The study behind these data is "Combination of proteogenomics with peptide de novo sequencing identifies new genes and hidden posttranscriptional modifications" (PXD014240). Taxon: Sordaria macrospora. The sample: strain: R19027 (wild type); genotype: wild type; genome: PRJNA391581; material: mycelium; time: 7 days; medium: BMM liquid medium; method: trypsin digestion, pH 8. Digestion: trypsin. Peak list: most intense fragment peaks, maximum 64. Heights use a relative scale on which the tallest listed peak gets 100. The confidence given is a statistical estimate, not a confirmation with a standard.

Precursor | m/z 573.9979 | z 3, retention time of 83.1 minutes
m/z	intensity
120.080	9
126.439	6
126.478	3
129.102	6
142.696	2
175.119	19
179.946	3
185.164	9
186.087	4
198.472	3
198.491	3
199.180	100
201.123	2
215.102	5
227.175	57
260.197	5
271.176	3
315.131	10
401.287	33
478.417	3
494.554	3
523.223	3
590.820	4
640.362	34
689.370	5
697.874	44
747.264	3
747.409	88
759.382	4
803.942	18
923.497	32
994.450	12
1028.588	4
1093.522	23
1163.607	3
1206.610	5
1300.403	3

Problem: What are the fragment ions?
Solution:
y1+: 175.119
y3+: 401.287
y7+: 923.497
y10++: 640.362
y11++: 697.874
y12++: 747.409
b2+: 227.175
y2-NH3+: 271.176
a2+: 199.180
int VT: 201.123
int VD: 215.102
immonium F: 120.080

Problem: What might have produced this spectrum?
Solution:
- LLVDVTRPFYDILR, probability 0.99

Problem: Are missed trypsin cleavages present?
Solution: Count: 0.

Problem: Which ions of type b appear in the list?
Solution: b2.

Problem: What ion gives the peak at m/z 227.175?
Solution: The m/z 227.175 peak is b2+, meaning the first 2 residues (LL), charge 1+.